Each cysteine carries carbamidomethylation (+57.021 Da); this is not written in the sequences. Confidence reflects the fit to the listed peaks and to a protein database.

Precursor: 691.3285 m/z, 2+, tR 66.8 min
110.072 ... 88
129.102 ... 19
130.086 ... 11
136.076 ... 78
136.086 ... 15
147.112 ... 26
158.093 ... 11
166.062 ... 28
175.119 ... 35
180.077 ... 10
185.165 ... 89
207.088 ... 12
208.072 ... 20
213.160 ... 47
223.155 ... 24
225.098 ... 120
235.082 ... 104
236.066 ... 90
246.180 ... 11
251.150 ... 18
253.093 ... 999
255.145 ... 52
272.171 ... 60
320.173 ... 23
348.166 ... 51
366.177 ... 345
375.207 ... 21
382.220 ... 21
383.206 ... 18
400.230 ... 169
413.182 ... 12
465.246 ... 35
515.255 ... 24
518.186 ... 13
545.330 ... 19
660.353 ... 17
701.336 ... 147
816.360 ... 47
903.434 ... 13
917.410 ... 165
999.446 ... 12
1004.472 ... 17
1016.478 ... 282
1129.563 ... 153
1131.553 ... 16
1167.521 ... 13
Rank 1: DHIVTDWDQPR
Match confidence: 0.99
PTMs: none | Formula: C60H88N18O20 | Bonds covered: 9 of 10 | Observed mass: 1380.642 Da | Order taken from the database: D1-H2
Assigned peaks:
110.072 ... 88 "imm(H)"
129.102 ... 19 "?"
130.086 ... 11 "?"
136.076 ... 78 "?"
136.086 ... 15 "?"
147.112 ... 26 "?"
158.093 ... 11 "y1-NH3"
166.062 ... 28 "?"
175.119 ... 35 "y1"
180.077 ... 10 "?"
185.165 ... 89 "int IV-CO"
207.088 ... 12 "?"
208.072 ... 20 "?"
213.160 ... 47 "int IV"
223.155 ... 24 "int HI-CO"
225.098 ... 120 "a2"
235.082 ... 104 "b2-H2O"
236.066 ... 90 "?"
246.180 ... 11 "?"
251.150 ... 18 "int HI"
253.093 ... 999 "b2"
255.145 ... 52 "y2-NH3"
272.171 ... 60 "y2"
320.173 ... 23 "?"
348.166 ... 51 "b3-H2O"
366.177 ... 345 "b3"
375.207 ... 21 "?"
382.220 ... 21 "y3-H2O"
383.206 ... 18 "y3-NH3"
400.230 ... 169 "y3"
413.182 ... 12 "?"
465.246 ... 35 "b4"
515.255 ... 24 "y4"
518.186 ... 13 "int TDWD"
545.330 ... 19 "?"
660.353 ... 17 "?"
701.336 ... 147 "y5"
816.360 ... 47 "y6"
903.434 ... 13 "?"
917.410 ... 165 "y7"
999.446 ... 12 "y8-NH3"
1004.472 ... 17 "?"
1016.478 ... 282 "y8"
1129.563 ... 153 "y9"
1131.553 ... 16 "?"
1167.521 ... 13 "?"

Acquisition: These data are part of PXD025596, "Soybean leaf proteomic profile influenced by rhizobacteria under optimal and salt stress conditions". Source organism: Glycine max. Recorded for this sample: material: leaf; setting: growth chamber, vermiculite; time: 28 days after planting. Digestion was done with trypsin. Measurements were performed with Q Exactive HF as the instrument.